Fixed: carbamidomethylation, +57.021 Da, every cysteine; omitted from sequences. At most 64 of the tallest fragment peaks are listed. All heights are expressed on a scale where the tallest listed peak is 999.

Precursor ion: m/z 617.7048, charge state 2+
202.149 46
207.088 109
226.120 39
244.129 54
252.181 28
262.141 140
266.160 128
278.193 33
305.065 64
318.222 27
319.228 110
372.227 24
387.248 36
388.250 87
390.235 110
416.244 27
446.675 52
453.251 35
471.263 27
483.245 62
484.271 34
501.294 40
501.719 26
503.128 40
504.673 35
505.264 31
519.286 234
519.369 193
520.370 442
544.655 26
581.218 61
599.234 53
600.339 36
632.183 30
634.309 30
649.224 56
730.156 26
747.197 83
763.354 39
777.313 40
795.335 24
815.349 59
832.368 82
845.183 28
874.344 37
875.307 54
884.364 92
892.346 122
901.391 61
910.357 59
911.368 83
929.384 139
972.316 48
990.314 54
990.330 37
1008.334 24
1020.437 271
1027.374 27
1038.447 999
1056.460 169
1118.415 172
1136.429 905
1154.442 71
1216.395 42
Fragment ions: y2 262.141 | y3 390.235 | y4 505.264 | y5 634.309 | y6 763.354 | b2 305.065 | b5 730.156 | b6 845.183 | b8(2+) 544.655 | y2-H2O 244.129 | y3-H2O 372.227 | y7-H3PO4 832.368 | b2-H3PO4 207.088 | b4-H3PO4 503.128 | b5-H3PO4 632.183 | b6-H3PO4 747.197 | b7-H3PO4 875.307 | b8-H3PO4 990.314
Top candidate: HS(ph)S(ph)EEDKDK
Conf.: confident, 99%
Calculated monoisotopic mass: 1233.3952 Da
Precursor mass error: -0.1 ppm
Cleavages seen: 7 of 8
From protein: Serine/threonine-protein kinase PRP4 homolog (PRP4K, Q13523)
Location: 59-67
Measured neutral mass: 1233.395 Da

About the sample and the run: The biological source of the sample is Homo sapiens. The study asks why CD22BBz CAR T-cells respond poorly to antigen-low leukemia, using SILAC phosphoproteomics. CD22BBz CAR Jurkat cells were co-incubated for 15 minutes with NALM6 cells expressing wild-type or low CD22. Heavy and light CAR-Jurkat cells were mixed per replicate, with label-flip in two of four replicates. Protein cleavage by trypsin. Analysis was carried out on Q Exactive HF-X. The software merged each recognised isotope cluster into one peak at charge 1.